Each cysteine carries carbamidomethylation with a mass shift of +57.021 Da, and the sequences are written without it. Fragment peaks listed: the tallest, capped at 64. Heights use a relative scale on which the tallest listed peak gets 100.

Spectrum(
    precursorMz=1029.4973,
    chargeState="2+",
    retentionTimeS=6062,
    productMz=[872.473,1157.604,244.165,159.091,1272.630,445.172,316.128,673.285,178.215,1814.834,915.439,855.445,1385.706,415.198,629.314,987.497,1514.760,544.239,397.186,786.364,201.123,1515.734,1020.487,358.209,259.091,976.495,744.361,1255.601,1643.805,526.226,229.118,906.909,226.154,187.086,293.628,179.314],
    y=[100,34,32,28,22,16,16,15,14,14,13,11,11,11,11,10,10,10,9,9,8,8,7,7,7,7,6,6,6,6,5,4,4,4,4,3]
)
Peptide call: EVWEELDGLDPNRFNPK (confident, 99%)
Mods: none
Calculated mass: 2056.9854 Da
Precursor mass error: -2.6 ppm
Intensity explained: 90%
Backbone bonds with an ion: 10 of 16
Precursor neutral mass: 2056.980 Da
Order taken from the database: E1-V2, G8-L9, P11-F14, P16-K17
Matched peaks:
244.165  y2 +PK
358.209  y3 +N
872.473  y7
987.497  y8 +D
1157.604  y10 +GL
1272.630  y11 +D
1385.706  y12 +L
1514.760  y13 +E
1643.805  y14 +E
915.439  y15^2 +W
229.118  b2 +EV
415.198  b3 +W
544.239  b4 +E
673.285  b5 +E
786.364  b6 +L
1814.834  b15
226.154  y2-H2O
855.445  y7-NH3
1255.601  y11-NH3
397.186  b3-H2O
526.226  b4-H2O
201.123  a2
1020.487  prec-H2O^2
259.091  internal-EE
316.128  internal-WE
445.172  internal-WEE
629.314  internal-PNRFN
159.091  W immonium

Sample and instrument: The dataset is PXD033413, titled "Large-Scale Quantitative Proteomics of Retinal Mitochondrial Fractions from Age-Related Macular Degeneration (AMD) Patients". The sample was taken from Homo sapiens. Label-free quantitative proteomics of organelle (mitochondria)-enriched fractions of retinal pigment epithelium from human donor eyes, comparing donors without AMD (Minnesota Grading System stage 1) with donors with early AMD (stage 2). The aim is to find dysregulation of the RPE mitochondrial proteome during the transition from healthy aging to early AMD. enzyme=trypsin. Measured on Orbitrap Fusion Lumos.